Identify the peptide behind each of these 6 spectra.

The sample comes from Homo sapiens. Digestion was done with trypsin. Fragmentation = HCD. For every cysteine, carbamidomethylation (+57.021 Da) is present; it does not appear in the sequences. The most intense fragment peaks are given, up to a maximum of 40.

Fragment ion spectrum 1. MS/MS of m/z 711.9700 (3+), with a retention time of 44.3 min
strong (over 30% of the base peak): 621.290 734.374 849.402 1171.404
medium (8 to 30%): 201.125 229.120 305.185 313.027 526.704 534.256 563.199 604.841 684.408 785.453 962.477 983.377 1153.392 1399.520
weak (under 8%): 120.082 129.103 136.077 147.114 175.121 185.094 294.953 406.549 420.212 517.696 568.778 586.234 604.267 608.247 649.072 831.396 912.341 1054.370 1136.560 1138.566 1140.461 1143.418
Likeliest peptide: [Gln->pyro-Glu]-QFQGHTDGASCIDISNDGTK
Confidence: fairly confident, 90%
Elemental formula: C87H132N26O35S
Mass error: -8.8 ppm
Explained intensity: 57%
Cleavages seen: 7 of 19
Observed mass: 2132.888 Da
Stretches of unproven order: Q1-I12, G18-T19
Peaks accounted for:
147.114,y1
305.185,y3
420.212,y4
534.256,y5
621.290,y6
734.374,y7
849.402,y8
129.103,y1-18
604.267,y6-17
831.396,y8-18
201.125,internal IS
229.120,internal ID
120.082,immonium F

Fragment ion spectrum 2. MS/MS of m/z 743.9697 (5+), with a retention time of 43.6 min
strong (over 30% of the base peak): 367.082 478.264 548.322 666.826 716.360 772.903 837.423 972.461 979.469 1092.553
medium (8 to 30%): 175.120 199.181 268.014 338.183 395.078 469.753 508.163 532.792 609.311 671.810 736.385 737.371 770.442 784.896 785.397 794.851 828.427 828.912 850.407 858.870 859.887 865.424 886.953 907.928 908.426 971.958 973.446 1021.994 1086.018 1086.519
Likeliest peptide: LLPERKEVEETDEMDQVELVDFDPNQERRR as its M+1 isotope
Confidence: fairly confident, 90%
Elemental formula: C156H252N46O57S
Explained intensity: 59%
Cleavages seen: 10 of 29
Observed mass: 3714.812 Da (M+1 peak)
Stretches of unproven order: L1-E13, M14-D15, F22-D23, P24-R29
Peaks accounted for:
175.120,y1
478.264,y7^2
609.311,y9^2
666.826,y10^2
716.360,y11^2
772.903,y12^2
837.423,y13^2
886.953,y14^2
784.896,b13^2
907.928,b15^2
971.958,b16^2
1086.018,b18^2
469.753,y7-17^2
828.427,y13-18^2
828.912,y13-17^2
199.181,a2
785.397,b13^2 isotope
908.426,b15^2 isotope
972.461,b16^2 isotope
1086.519,b18^2 isotope

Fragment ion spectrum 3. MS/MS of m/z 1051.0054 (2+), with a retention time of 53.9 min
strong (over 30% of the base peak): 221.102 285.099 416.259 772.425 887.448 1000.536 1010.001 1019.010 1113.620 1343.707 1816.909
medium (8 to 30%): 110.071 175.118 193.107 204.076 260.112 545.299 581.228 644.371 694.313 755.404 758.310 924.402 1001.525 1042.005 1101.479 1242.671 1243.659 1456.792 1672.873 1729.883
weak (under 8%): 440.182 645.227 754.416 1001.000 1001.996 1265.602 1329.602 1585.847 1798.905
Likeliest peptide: HM[Oxidation]SGSELTELLDQVEGAIR
Confidence: confident, 99%
Elemental formula: C87H145N25O33S
Mass error: -9.3 ppm
Explained intensity: 83%
Cleavages seen: 15 of 18
Observed mass: 2099.996 Da
Stretches of unproven order: H1-M2, G16-I18
Peaks accounted for:
175.118,y1
416.259,y4
545.299,y5
644.371,y6
772.425,y7
887.448,y8
1000.536,y9
1113.620,y10
1242.671,y11
1343.707,y12
1456.792,y13
1585.847,y14
1672.873,y15
1729.883,y16
1816.909,y17
285.099,b2
645.227,b6
758.310,b7
1101.479,b10
1329.602,b12
754.416,y7-18
755.404,y7-17
1798.905,y17-18
221.102,b2-64
581.228,b6-64
694.313,b7-64
924.402,b9-64
1019.010,p-64^2
1042.005,p-18^2
110.071,immonium H

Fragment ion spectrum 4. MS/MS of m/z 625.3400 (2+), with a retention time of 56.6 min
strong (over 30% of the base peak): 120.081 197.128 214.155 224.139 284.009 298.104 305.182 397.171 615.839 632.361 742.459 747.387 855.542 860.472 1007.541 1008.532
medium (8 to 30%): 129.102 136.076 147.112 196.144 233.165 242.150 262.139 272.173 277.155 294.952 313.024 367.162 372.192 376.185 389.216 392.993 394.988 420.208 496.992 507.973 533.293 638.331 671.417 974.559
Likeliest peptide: QLFLDVLDGTK as its M+1 isotope
Confidence: fairly confident, 90%
Elemental formula: C57H93N13O18
Explained intensity: 57%
Cleavages seen: 8 of 10
Observed mass: 1248.665 Da (M+1 peak)
Stretches of unproven order: Q1-L2, G9-T10
Peaks accounted for:
147.112,y1
305.182,y3
420.208,y4
533.293,y5
632.361,y6
747.387,y7
860.472,y8
1007.541,y9
242.150,b2
389.216,b3
129.102,y1-18
224.139,b2-18
372.192,b3-17
214.155,a2
615.839,p-18^2
376.185,internal FLD
120.081,immonium F

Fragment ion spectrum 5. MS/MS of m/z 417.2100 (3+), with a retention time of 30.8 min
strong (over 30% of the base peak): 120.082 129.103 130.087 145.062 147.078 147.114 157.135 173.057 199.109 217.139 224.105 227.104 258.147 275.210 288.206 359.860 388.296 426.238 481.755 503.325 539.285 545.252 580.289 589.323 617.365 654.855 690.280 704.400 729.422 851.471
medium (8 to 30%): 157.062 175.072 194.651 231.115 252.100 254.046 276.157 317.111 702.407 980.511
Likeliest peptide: N[Deamidated]GPEFSNDIKK
Confidence: confident, 99%
Elemental formula: C54H84N14O20
Mass error: +7.6 ppm
Explained intensity: 60%
Cleavages seen: 9 of 10
Observed mass: 1248.608 Da
Stretches of unproven order: N1-G2
Peaks accounted for:
147.114,y1
275.210,y2
388.296,y3
194.651,y3^2
503.325,y4
617.365,y5
704.400,y6
851.471,y7
426.238,y7^2
980.511,y8
539.285,y9^2
359.860,y9^3
173.057,b2
129.103,y1-18
130.087,y1-17
481.755,y8-18^2
252.100,b3-18
145.062,a2
199.109,internal PE-28
227.104,internal PE
317.111,internal SND
690.280,internal PEFSND
120.082,immonium F

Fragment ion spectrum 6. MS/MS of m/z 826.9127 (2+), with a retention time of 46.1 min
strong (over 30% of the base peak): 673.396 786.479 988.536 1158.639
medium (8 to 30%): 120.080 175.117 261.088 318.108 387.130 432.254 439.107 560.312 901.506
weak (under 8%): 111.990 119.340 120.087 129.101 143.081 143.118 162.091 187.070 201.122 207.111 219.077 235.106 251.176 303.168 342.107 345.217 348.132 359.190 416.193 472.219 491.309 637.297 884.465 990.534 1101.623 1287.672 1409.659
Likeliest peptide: FSMEGISN[Deamidated]ILQSGIR
Confidence: confident, 99%
Elemental formula: C71H117N19O24S
Mass error: -7.9 ppm
Explained intensity: 82%
Cleavages seen: 11 of 14
Observed mass: 1651.811 Da
Stretches of unproven order: F1-S2, S12-I14
Peaks accounted for:
175.117,y1
432.254,y4
560.312,y5
673.396,y6
786.479,y7
901.506,y8
988.536,y9
1101.623,y10
1158.639,y11
1287.672,y12
235.106,b2
348.132,b3-18
207.111,a2
187.070,internal EG
201.122,internal IS
219.077,internal SM
261.088,internal ME
318.108,internal MEG
120.080,immonium F